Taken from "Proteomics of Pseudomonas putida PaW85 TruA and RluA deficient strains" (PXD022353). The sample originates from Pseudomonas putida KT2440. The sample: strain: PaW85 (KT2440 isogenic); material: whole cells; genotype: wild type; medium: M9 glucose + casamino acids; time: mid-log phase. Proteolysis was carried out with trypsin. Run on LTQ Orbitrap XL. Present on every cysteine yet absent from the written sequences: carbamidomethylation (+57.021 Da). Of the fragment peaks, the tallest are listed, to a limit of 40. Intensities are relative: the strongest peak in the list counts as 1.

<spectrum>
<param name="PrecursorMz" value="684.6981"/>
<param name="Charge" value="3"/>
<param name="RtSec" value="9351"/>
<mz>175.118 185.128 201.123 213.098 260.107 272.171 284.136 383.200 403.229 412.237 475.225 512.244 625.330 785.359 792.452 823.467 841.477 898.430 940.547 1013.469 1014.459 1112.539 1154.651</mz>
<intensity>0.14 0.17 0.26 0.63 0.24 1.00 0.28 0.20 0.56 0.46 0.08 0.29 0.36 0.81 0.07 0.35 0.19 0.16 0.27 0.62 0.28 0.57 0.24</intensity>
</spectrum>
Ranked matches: {"LAKPAATSTVVDICLEVAHG": "almost certain"}
Modifications: only the fixed ones
Formula: C89H150N24O29S
Precursor mass error: +0.2 ppm
Protein's organism: Pseudomonas putida
Precursor neutral mass: 2051.072 Da
Fragment assignments: 213.098: y2, 284.136: y3, 383.200: y4, 512.244: y5, 625.330: y6, 785.359: y7, 1013.469: y9, 1112.539: y10, 185.128: b2, 841.477: b9, 940.547: b10, 1154.651: b12, 823.467: b9-H2O, 412.237: b9-H2O++, 201.123: int TV